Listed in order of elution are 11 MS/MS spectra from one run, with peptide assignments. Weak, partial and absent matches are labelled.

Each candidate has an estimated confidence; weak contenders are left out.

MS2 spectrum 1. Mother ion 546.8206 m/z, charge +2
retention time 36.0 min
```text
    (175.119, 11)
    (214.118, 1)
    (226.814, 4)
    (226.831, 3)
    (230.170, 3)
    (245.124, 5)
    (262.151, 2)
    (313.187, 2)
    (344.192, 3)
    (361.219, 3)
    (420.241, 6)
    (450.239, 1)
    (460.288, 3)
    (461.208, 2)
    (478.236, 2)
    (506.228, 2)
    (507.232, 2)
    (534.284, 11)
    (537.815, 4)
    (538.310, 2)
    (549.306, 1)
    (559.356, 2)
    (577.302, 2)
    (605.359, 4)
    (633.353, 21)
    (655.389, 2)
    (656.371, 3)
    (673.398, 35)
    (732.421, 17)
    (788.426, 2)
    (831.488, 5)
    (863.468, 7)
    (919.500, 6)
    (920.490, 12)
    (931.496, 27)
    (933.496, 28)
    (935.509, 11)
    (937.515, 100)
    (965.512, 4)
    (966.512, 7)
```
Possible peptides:
#1 [TMTpro]-N[Deamidated]NVVVSR | 99%
Elemental formula: C40[13C]7H82N12[15N]2O15; Precursor mass error: +0.6 ppm; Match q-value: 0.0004
Ions assigned:
```text
    (175.119, 11) "y1"
    (214.118, 1) "n/a"
    (226.814, 4) "n/a"
    (226.831, 3) "n/a"
    (230.170, 3) "n/a"
    (245.124, 5) "y2-NH3"
    (262.151, 2) "y2"
    (313.187, 2) "internal NVV"
    (344.192, 3) "y3-NH3"
    (361.219, 3) "y3"
    (420.241, 6) "b1"
    (450.239, 1) "n/a"
    (460.288, 3) "y4"
    (461.208, 2) "n/a"
    (478.236, 2) "n/a"
    (506.228, 2) "n/a"
    (507.232, 2) "n/a"
    (534.284, 11) "b2"
    (537.815, 4) "precursor-H2O(2+)"
    (538.310, 2) "precursor-NH3(2+)"
    (549.306, 1) "n/a"
    (559.356, 2) "y5"
    (577.302, 2) "n/a"
    (605.359, 4) "a3"
    (633.353, 21) "b3"
    (655.389, 2) "y6-H2O"
    (656.371, 3) "y6-NH3"
    (673.398, 35) "y6"
    (732.421, 17) "b4"
    (788.426, 2) "n/a"
    (831.488, 5) "b5"
    (863.468, 7) "n/a"
    (919.500, 6) "n/a"
    (920.490, 12) "n/a"
    (931.496, 27) "n/a"
    (933.496, 28) "n/a"
    (935.509, 11) "n/a"
    (937.515, 100) "n/a"
    (965.512, 4) "n/a"
    (966.512, 7) "n/a"
```

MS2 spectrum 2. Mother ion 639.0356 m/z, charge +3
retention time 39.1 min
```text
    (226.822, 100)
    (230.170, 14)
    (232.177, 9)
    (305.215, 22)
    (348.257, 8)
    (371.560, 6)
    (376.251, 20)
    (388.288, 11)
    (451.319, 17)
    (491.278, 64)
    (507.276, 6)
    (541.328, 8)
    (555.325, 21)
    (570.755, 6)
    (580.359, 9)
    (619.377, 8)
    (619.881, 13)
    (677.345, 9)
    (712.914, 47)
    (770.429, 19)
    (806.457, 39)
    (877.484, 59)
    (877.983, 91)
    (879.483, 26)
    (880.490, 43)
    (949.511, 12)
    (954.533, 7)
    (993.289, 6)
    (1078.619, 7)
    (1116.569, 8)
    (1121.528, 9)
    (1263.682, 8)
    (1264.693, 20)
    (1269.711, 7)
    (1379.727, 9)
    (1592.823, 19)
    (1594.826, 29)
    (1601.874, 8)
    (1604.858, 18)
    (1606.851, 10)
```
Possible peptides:
#1 [TMTpro]-AN[Deamidated]GEK[TMTpro]PEEK[TMTpro] | 99%
Elemental formula: C65[13C]21H142N14[15N]6O27; Precursor mass error: -1.6 ppm; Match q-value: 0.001
Ions assigned:
```text
    (226.822, 100) "n/a"
    (230.170, 14) "n/a"
    (232.177, 9) "n/a"
    (305.215, 22) "cleaved tag"
    (348.257, 8) "a1"
    (371.560, 6) "n/a"
    (376.251, 20) "b1"
    (388.288, 11) "n/a"
    (451.319, 17) "y1"
    (491.278, 64) "b2"
    (507.276, 6) "n/a"
    (541.328, 8) "n/a"
    (555.325, 21) "b5(2+)"
    (570.755, 6) "n/a"
    (580.359, 9) "y2"
    (619.377, 8) "internal GEK[TMTpro]"
    (619.881, 13) "y5(2+)"
    (677.345, 9) "b4"
    (712.914, 47) "y7(2+)"
    (770.429, 19) "y8(2+)"
    (806.457, 39) "y4"
    (877.484, 59) "n/a"
    (877.983, 91) "n/a"
    (879.483, 26) "n/a"
    (880.490, 43) "n/a"
    (949.511, 12) "n/a"
    (954.533, 7) "n/a"
    (993.289, 6) "n/a"
    (1078.619, 7) "n/a"
    (1116.569, 8) "n/a"
    (1121.528, 9) "n/a"
    (1263.682, 8) "n/a"
    (1264.693, 20) "n/a"
    (1269.711, 7) "n/a"
    (1379.727, 9) "n/a"
    (1592.823, 19) "n/a"
    (1594.826, 29) "n/a"
    (1601.874, 8) "n/a"
    (1604.858, 18) "n/a"
    (1606.851, 10) "n/a"
```

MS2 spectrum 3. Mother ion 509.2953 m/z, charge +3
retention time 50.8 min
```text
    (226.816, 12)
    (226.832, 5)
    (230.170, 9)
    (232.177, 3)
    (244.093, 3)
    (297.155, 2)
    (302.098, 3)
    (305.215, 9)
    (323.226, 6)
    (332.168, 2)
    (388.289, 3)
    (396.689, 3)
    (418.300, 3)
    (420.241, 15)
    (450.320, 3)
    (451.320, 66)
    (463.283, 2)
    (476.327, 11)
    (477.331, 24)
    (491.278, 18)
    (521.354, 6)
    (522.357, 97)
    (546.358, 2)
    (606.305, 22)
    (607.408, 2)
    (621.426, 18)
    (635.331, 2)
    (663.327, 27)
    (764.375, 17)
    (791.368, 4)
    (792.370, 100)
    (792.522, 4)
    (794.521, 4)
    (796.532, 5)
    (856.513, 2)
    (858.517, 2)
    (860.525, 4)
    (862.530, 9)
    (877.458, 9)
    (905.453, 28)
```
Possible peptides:
#1 [TMTpro]-DAN[Deamidated]GELVAK[TMTpro] | 99%
Elemental formula: C54[13C]14H114N12[15N]4O22; Precursor mass error: -0.3 ppm; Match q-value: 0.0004
Ions assigned:
```text
    (226.816, 12) "n/a"
    (226.832, 5) "n/a"
    (230.170, 9) "n/a"
    (232.177, 3) "n/a"
    (244.093, 3) "internal AN[Deamidated]G"
    (297.155, 2) "n/a"
    (302.098, 3) "internal N[Deamidated]GE"
    (305.215, 9) "cleaved tag"
    (323.226, 6) "n/a"
    (332.168, 2) "n/a"
    (388.289, 3) "n/a"
    (396.689, 3) "n/a"
    (418.300, 3) "n/a"
    (420.241, 15) "b1"
    (450.320, 3) "n/a"
    (451.320, 66) "y1"
    (463.283, 2) "a2"
    (476.327, 11) "n/a"
    (477.331, 24) "n/a"
    (491.278, 18) "b2"
    (521.354, 6) "n/a"
    (522.357, 97) "y2"
    (546.358, 2) "n/a"
    (606.305, 22) "b3"
    (607.408, 2) "n/a"
    (621.426, 18) "y3"
    (635.331, 2) "a4"
    (663.327, 27) "b4"
    (764.375, 17) "a5"
    (791.368, 4) "n/a"
    (792.370, 100) "b5"
    (792.522, 4) "n/a"
    (794.521, 4) "n/a"
    (796.532, 5) "n/a"
    (856.513, 2) "n/a"
    (858.517, 2) "n/a"
    (860.525, 4) "n/a"
    (862.530, 9) "n/a"
    (877.458, 9) "a6"
    (905.453, 28) "b6"
```

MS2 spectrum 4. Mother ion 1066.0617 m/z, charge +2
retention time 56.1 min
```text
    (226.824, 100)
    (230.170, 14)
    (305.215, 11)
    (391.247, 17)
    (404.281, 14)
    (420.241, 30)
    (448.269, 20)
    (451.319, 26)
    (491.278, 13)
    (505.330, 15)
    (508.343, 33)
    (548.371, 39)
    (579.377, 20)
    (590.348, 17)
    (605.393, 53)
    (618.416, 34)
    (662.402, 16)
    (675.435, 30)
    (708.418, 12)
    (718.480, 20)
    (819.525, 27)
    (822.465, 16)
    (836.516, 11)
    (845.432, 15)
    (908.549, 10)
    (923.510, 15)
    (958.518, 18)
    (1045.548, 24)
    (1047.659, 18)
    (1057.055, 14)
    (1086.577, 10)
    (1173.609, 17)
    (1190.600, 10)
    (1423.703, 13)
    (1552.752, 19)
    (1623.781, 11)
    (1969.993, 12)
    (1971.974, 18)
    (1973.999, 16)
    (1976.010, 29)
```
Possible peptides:
#1 [TMTpro]-DAVN[Ammonia-loss]GTISYTNEAGK[TMTpro] | 70%
Ions assigned:
```text
    (226.824, 100) "n/a"
    (230.170, 14) "n/a"
    (305.215, 11) "cleaved tag"
    (391.247, 17) "n/a"
    (404.281, 14) "n/a"
    (420.241, 30) "b1"
    (448.269, 20) "n/a"
    (451.319, 26) "y1"
    (491.278, 13) "b2"
    (505.330, 15) "n/a"
    (508.343, 33) "y2"
    (548.371, 39) "n/a"
    (579.377, 20) "y3"
    (590.348, 17) "b3"
    (605.393, 53) "n/a"
    (618.416, 34) "n/a"
    (662.402, 16) "n/a"
    (675.435, 30) "n/a"
    (708.418, 12) "y4"
    (718.480, 20) "n/a"
    (819.525, 27) "n/a"
    (822.465, 16) "y5"
    (836.516, 11) "n/a"
    (845.432, 15) "b6"
    (908.549, 10) "n/a"
    (923.510, 15) "y6"
    (958.518, 18) "b7"
    (1045.548, 24) "b8"
    (1047.659, 18) "n/a"
    (1057.055, 14) "precursor-H2O(2+)"
    (1086.577, 10) "y7"
    (1173.609, 17) "y8"
    (1190.600, 10) "b9-H2O"
    (1423.703, 13) "b11"
    (1552.752, 19) "b12"
    (1623.781, 11) "b13"
    (1969.993, 12) "n/a"
    (1971.974, 18) "n/a"
    (1973.999, 16) "n/a"
    (1976.010, 29) "n/a"
```

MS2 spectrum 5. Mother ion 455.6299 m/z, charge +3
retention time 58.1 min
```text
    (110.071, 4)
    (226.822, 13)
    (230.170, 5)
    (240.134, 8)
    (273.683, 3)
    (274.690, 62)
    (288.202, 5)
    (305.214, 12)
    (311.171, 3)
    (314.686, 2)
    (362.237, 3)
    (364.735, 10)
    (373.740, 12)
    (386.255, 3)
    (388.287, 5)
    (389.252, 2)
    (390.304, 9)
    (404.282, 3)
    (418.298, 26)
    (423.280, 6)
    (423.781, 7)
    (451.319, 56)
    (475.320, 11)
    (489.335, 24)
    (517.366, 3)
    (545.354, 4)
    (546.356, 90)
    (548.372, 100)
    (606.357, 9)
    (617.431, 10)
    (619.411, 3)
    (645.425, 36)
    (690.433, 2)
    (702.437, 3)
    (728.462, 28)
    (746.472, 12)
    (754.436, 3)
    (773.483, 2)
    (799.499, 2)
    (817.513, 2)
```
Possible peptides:
#1 [TMTpro]-IAGVTAPK[TMTpro] | 99%
Elemental formula: C50[13C]14H111N11[15N]4O16; Precursor mass error: -0.4 ppm; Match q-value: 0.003
Ions assigned:
```text
    (110.071, 4) "n/a"
    (226.822, 13) "n/a"
    (230.170, 5) "n/a"
    (240.134, 8) "n/a"
    (273.683, 3) "n/a"
    (274.690, 62) "y2(2+)"
    (288.202, 5) "n/a"
    (305.214, 12) "cleaved tag"
    (311.171, 3) "n/a"
    (314.686, 2) "n/a"
    (362.237, 3) "n/a"
    (364.735, 10) "n/a"
    (373.740, 12) "n/a"
    (386.255, 3) "n/a"
    (388.287, 5) "n/a"
    (389.252, 2) "n/a"
    (390.304, 9) "a1"
    (404.282, 3) "n/a"
    (418.298, 26) "b1"
    (423.280, 6) "n/a"
    (423.781, 7) "n/a"
    (451.319, 56) "y1"
    (475.320, 11) "n/a"
    (489.335, 24) "b2"
    (517.366, 3) "n/a"
    (545.354, 4) "n/a"
    (546.356, 90) "b3"
    (548.372, 100) "y2"
    (606.357, 9) "n/a"
    (617.431, 10) "a4"
    (619.411, 3) "y3"
    (645.425, 36) "b4"
    (690.433, 2) "n/a"
    (702.437, 3) "n/a"
    (728.462, 28) "b5-H2O"
    (746.472, 12) "b5"
    (754.436, 3) "n/a"
    (773.483, 2) "n/a"
    (799.499, 2) "b6-H2O"
    (817.513, 2) "b6"
```

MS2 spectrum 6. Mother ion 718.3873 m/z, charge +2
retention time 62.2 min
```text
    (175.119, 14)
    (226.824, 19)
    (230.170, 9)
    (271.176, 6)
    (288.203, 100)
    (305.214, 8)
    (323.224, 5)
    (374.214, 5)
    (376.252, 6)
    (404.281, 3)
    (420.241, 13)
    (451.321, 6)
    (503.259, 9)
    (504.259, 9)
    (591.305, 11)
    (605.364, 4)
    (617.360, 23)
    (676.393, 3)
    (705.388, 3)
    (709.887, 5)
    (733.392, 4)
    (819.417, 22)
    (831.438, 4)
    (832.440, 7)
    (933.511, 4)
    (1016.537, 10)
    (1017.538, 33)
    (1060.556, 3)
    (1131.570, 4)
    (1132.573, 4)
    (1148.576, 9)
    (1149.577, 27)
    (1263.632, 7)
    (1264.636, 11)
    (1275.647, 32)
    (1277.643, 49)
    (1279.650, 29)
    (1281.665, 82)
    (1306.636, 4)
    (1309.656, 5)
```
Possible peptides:
#1 [TMTpro]-N[Deamidated]GNIDLTDLR | 99%
Elemental formula: C54[13C]7H103N15[15N]2O22; Precursor mass error: -2.7 ppm; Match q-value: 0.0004
Ions assigned:
```text
    (175.119, 14) "y1"
    (226.824, 19) "n/a"
    (230.170, 9) "n/a"
    (271.176, 6) "y2-NH3"
    (288.203, 100) "y2"
    (305.214, 8) "cleaved tag"
    (323.224, 5) "n/a"
    (374.214, 5) "n/a"
    (376.252, 6) "n/a"
    (404.281, 3) "n/a"
    (420.241, 13) "b1"
    (451.321, 6) "n/a"
    (503.259, 9) "n/a"
    (504.259, 9) "n/a"
    (591.305, 11) "b3"
    (605.364, 4) "n/a"
    (617.360, 23) "y5"
    (676.393, 3) "n/a"
    (705.388, 3) "n/a"
    (709.887, 5) "n/a"
    (733.392, 4) "n/a"
    (819.417, 22) "b5"
    (831.438, 4) "n/a"
    (832.440, 7) "n/a"
    (933.511, 4) "n/a"
    (1016.537, 10) "y9"
    (1017.538, 33) "n/a"
    (1060.556, 3) "n/a"
    (1131.570, 4) "n/a"
    (1132.573, 4) "n/a"
    (1148.576, 9) "b8"
    (1149.577, 27) "n/a"
    (1263.632, 7) "n/a"
    (1264.636, 11) "n/a"
    (1275.647, 32) "n/a"
    (1277.643, 49) "n/a"
    (1279.650, 29) "n/a"
    (1281.665, 82) "n/a"
    (1306.636, 4) "n/a"
    (1309.656, 5) "n/a"
```

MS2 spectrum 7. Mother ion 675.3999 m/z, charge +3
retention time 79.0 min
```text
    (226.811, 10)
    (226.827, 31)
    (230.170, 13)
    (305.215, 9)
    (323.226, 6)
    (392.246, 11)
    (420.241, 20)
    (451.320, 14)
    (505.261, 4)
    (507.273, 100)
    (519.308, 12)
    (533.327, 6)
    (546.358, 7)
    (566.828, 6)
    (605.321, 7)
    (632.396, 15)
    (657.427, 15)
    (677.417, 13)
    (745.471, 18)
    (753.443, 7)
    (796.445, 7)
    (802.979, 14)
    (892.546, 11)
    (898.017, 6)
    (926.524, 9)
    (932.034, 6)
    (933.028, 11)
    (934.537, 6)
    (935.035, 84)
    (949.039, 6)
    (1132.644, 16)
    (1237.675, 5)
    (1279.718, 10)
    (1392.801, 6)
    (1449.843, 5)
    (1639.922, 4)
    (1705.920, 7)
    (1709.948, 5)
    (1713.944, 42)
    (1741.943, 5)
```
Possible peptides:
#1 [TMTpro]-DVILFPAMRPQ[Deamidated]K[TMTpro] | 98%
Elemental formula: C81[13C]14H156N18[15N]4O23S; Precursor mass error: -0.3 ppm; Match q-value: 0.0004
Ions assigned:
```text
    (226.811, 10) "n/a"
    (226.827, 31) "n/a"
    (230.170, 13) "n/a"
    (305.215, 9) "cleaved tag"
    (323.226, 6) "n/a"
    (392.246, 11) "a1"
    (420.241, 20) "b1"
    (451.320, 14) "y1"
    (505.261, 4) "n/a"
    (507.273, 100) "n/a"
    (519.308, 12) "b2"
    (533.327, 6) "n/a"
    (546.358, 7) "n/a"
    (566.828, 6) "y7(2+)"
    (605.321, 7) "n/a"
    (632.396, 15) "b3"
    (657.427, 15) "n/a"
    (677.417, 13) "y3"
    (745.471, 18) "b4"
    (753.443, 7) "y10(2+)"
    (796.445, 7) "n/a"
    (802.979, 14) "y11(2+)"
    (892.546, 11) "b5"
    (898.017, 6) "n/a"
    (926.524, 9) "n/a"
    (932.034, 6) "n/a"
    (933.028, 11) "n/a"
    (934.537, 6) "n/a"
    (935.035, 84) "n/a"
    (949.039, 6) "n/a"
    (1132.644, 16) "y7"
    (1237.675, 5) "n/a"
    (1279.718, 10) "y8"
    (1392.801, 6) "y9"
    (1449.843, 5) "n/a"
    (1639.922, 4) "n/a"
    (1705.920, 7) "n/a"
    (1709.948, 5) "n/a"
    (1713.944, 42) "n/a"
    (1741.943, 5) "n/a"
```

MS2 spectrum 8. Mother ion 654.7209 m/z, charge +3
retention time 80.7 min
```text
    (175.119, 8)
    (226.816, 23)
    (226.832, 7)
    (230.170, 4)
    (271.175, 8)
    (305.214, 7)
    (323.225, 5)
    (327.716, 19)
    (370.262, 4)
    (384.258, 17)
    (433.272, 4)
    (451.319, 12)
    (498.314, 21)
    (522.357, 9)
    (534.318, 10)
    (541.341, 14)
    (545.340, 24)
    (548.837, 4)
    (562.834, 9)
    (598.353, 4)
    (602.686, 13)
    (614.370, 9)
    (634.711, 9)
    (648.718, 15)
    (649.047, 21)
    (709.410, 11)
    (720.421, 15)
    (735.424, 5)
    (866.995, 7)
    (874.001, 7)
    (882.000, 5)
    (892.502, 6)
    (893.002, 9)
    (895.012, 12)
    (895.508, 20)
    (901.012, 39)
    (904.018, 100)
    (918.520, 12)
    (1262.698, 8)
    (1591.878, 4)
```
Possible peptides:
#1 [TMTpro]-SLTEIK[TMTpro]DVLASR + a sodium ion in place of a proton (+21.982 Da) (site open) | 40%
Ions assigned:
```text
    (175.119, 8) "y1"
    (226.816, 23) "n/a"
    (226.832, 7) "n/a"
    (230.170, 4) "n/a"
    (271.175, 8) "n/a"
    (305.214, 7) "cleaved tag"
    (323.225, 5) "n/a"
    (327.716, 19) "n/a"
    (370.262, 4) "n/a"
    (384.258, 17) "n/a"
    (433.272, 4) "n/a"
    (451.319, 12) "n/a"
    (498.314, 21) "n/a"
    (522.357, 9) "n/a"
    (534.318, 10) "n/a"
    (541.341, 14) "n/a"
    (545.340, 24) "y5"
    (548.837, 4) "n/a"
    (562.834, 9) "n/a"
    (598.353, 4) "n/a"
    (602.686, 13) "n/a"
    (614.370, 9) "y8(2+)"
    (634.711, 9) "n/a"
    (648.718, 15) "precursor-H2O(3+)"
    (649.047, 21) "precursor-NH3(3+)"
    (709.410, 11) "b7(2+)"
    (720.421, 15) "n/a"
    (735.424, 5) "b4"
    (866.995, 7) "n/a"
    (874.001, 7) "n/a"
    (882.000, 5) "n/a"
    (892.502, 6) "n/a"
    (893.002, 9) "n/a"
    (895.012, 12) "n/a"
    (895.508, 20) "n/a"
    (901.012, 39) "n/a"
    (904.018, 100) "n/a"
    (918.520, 12) "n/a"
    (1262.698, 8) "n/a"
    (1591.878, 4) "n/a"
```

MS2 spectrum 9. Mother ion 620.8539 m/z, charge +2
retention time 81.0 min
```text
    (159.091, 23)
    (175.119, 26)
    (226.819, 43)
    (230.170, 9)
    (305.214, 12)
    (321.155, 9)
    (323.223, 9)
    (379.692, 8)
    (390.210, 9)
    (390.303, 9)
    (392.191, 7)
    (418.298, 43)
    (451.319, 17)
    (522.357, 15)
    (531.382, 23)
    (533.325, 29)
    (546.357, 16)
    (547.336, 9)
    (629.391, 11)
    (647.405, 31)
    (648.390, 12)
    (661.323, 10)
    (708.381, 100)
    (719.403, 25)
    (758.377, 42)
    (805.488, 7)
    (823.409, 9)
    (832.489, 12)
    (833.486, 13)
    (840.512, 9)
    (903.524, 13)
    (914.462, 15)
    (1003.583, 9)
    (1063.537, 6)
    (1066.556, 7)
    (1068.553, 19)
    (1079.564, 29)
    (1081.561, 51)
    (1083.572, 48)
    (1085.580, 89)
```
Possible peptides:
#1 [TMTpro]-LDWLAYR | 99%
Elemental formula: C53[13C]7H90N12[15N]2O14; Precursor mass error: -0.3 ppm; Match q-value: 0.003
Ions assigned:
```text
    (159.091, 23) "imm(W)"
    (175.119, 26) "y1"
    (226.819, 43) "n/a"
    (230.170, 9) "n/a"
    (305.214, 12) "cleaved tag"
    (321.155, 9) "y2-NH3"
    (323.223, 9) "n/a"
    (379.692, 8) "n/a"
    (390.210, 9) "n/a"
    (390.303, 9) "a1"
    (392.191, 7) "y3-NH3"
    (418.298, 43) "b1"
    (451.319, 17) "n/a"
    (522.357, 15) "n/a"
    (531.382, 23) "n/a"
    (533.325, 29) "b2"
    (546.357, 16) "n/a"
    (547.336, 9) "n/a"
    (629.391, 11) "n/a"
    (647.405, 31) "n/a"
    (648.390, 12) "n/a"
    (661.323, 10) "n/a"
    (708.381, 100) "y5"
    (719.403, 25) "b3"
    (758.377, 42) "n/a"
    (805.488, 7) "n/a"
    (823.409, 9) "y6"
    (832.489, 12) "b4"
    (833.486, 13) "n/a"
    (840.512, 9) "n/a"
    (903.524, 13) "b5"
    (914.462, 15) "n/a"
    (1003.583, 9) "n/a"
    (1063.537, 6) "n/a"
    (1066.556, 7) "n/a"
    (1068.553, 19) "n/a"
    (1079.564, 29) "n/a"
    (1081.561, 51) "n/a"
    (1083.572, 48) "n/a"
    (1085.580, 89) "n/a"
```

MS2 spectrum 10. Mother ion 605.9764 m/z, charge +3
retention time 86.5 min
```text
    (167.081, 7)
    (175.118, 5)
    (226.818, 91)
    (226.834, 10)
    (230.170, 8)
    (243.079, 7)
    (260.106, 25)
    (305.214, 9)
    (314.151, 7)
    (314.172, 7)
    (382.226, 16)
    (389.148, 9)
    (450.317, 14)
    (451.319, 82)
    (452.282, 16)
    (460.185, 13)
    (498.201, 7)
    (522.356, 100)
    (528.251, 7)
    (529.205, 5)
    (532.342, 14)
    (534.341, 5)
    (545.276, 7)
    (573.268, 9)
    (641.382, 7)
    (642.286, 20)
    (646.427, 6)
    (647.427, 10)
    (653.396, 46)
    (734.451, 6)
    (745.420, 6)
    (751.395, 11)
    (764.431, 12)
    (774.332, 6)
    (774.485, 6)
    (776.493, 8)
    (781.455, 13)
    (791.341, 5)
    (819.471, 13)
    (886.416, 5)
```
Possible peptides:
#1 MQEALMSLMQMAK[TMTpro] | 99%
Elemental formula: C70[13C]7H135N17[15N]2O22S4; Precursor mass error: -0.8 ppm; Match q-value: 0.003
Ions assigned:
```text
    (167.081, 7) "n/a"
    (175.118, 5) "n/a"
    (226.818, 91) "n/a"
    (226.834, 10) "n/a"
    (230.170, 8) "n/a"
    (243.079, 7) "b2-NH3"
    (260.106, 25) "b2"
    (305.214, 9) "cleaved tag"
    (314.151, 7) "n/a"
    (314.172, 7) "internal EAL"
    (382.226, 16) "n/a"
    (389.148, 9) "b3"
    (450.317, 14) "n/a"
    (451.319, 82) "y1"
    (452.282, 16) "n/a"
    (460.185, 13) "b4"
    (498.201, 7) "n/a"
    (522.356, 100) "y2"
    (528.251, 7) "n/a"
    (529.205, 5) "n/a"
    (532.342, 14) "n/a"
    (534.341, 5) "n/a"
    (545.276, 7) "a5"
    (573.268, 9) "b5"
    (641.382, 7) "n/a"
    (642.286, 20) "n/a"
    (646.427, 6) "n/a"
    (647.427, 10) "n/a"
    (653.396, 46) "y3"
    (734.451, 6) "n/a"
    (745.420, 6) "n/a"
    (751.395, 11) "n/a"
    (764.431, 12) "y4-NH3"
    (774.332, 6) "n/a"
    (774.485, 6) "n/a"
    (776.493, 8) "n/a"
    (781.455, 13) "y4"
    (791.341, 5) "b7"
    (819.471, 13) "n/a"
    (886.416, 5) "b8-H2O"
```

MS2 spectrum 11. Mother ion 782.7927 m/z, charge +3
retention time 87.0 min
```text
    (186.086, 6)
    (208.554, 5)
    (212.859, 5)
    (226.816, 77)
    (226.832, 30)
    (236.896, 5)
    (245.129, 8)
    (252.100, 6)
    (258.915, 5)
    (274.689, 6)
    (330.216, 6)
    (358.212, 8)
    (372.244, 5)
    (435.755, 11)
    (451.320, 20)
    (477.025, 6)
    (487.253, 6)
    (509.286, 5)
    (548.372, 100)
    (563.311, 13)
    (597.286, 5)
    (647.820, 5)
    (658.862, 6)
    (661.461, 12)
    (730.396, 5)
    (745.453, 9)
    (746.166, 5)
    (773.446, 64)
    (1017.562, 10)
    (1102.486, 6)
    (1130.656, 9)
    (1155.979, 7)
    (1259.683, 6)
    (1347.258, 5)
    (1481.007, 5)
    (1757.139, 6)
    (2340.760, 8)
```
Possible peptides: unassigned

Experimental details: Digested with trypsin. Instrument for these spectra: Orbitrap Fusion Lumos.